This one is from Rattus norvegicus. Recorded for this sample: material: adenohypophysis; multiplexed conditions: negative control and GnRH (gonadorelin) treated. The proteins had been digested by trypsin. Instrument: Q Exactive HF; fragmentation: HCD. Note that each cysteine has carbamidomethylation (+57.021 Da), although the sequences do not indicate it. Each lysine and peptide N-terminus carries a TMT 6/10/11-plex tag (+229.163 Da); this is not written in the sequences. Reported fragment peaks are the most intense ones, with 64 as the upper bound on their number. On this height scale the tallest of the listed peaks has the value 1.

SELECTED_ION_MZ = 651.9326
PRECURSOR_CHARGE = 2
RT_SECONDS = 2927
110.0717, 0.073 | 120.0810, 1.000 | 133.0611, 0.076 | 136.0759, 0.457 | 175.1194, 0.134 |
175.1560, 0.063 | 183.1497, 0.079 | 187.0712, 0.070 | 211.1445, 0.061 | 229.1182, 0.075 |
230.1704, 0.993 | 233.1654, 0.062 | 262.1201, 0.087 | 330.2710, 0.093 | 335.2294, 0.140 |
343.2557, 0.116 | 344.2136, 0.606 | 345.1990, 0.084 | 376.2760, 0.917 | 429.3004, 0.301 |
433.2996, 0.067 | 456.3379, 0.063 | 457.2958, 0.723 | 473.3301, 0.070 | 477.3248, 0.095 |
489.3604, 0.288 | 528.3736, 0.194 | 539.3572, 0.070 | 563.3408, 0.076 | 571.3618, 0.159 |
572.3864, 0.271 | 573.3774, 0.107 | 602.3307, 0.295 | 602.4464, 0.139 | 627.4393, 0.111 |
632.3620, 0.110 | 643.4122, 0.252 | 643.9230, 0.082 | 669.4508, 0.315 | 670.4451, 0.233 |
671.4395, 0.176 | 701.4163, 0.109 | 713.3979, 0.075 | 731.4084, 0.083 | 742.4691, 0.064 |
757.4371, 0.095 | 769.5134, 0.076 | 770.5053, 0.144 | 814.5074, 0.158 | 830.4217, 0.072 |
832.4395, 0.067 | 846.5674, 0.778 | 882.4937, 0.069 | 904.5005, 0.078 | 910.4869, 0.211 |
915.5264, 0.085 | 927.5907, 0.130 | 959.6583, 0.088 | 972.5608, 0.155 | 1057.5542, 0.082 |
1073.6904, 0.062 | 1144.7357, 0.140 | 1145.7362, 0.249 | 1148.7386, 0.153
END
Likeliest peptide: NLPFLIK
Posterior probability: 55%
Could also be: NIPFLLK [15%]; NLPFLLK [15%]; NLPFILK [15%]
Observed mass: 1301.851 Da
Explained peaks, assuming the first: 376.28 (y1) | 489.36 (y2) | 602.45 (y3) | 846.57 (y5) | 959.66 (y6) | 344.21 (b1) | 457.30 (b2) | 701.42 (b4) | 814.51 (b5) | 927.59 (b6) | 429.30 (a2) | 643.41 (precursor-NH3^2) | 183.15 (LP-CO internal) | 211.14 (LP internal) | 120.08 (F immonium) | 230.17 (tag ion)